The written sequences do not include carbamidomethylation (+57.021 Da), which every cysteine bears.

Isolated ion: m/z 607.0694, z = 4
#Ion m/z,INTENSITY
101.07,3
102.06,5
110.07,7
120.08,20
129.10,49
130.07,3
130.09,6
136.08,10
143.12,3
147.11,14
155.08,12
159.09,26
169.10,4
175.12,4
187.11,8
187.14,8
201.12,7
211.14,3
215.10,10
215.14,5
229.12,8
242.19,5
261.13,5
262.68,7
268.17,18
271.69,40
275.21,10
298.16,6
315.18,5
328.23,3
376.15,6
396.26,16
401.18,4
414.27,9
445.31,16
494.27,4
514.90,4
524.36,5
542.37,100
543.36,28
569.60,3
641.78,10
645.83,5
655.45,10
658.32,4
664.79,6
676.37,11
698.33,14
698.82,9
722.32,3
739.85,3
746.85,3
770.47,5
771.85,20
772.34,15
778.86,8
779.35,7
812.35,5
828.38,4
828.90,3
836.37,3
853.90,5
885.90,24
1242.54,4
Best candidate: VDWKETAEGHEIM(+15.99)LDIPGLKK 99%
Modified residues: oxidation on M13 | Molecular formula: C108H173N27O34S | Calculated mass: 2424.2359 Da | Precursor error: +5.2 ppm | Intensity explained: 68% | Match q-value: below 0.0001 | Order not shown by the fragments: V1-D2, K4-E5, T6-E11, G18-L19
Peak assignments:
m/z 102.06: immonium E
m/z 110.07: immonium H
m/z 129.10: y1-H2O
m/z 130.09: y1-NH3
m/z 147.11: y1
m/z 155.08: int PG
m/z 159.09: immonium W
m/z 187.11: a2
m/z 201.12: int LD-CO
m/z 211.14: int IP
m/z 215.10: b2
m/z 229.12: int LD
m/z 242.19: int LK
m/z 261.13: int IM(+15.99)
m/z 268.17: int IPG
m/z 271.69: y5^2+
m/z 275.21: y2
m/z 328.23: y6^2+
m/z 376.15: int M(+15.99)LD
m/z 396.26: int PGLK
m/z 401.18: b3
m/z 445.31: y4
m/z 514.90: b13^3+
m/z 542.37: y5
m/z 641.78: b11^2+
m/z 655.45: y6
m/z 658.32: b5
m/z 698.33: b12^2+
m/z 770.47: y7
m/z 771.85: b13^2+
m/z 828.38: b14^2+
m/z 885.90: b15^2+

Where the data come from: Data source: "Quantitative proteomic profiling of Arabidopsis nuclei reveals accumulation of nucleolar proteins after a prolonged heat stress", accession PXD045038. Taxonomy: Arabidopsis thaliana. Sample conditions: strain: Col-0; material: seedling nuclei; time: 15-day-old seedlings; medium: MS medium with 1% sucrose; extract: nuclear protein extract. Proteins were digested with trypsin. Source instrument: Q Exactive Plus.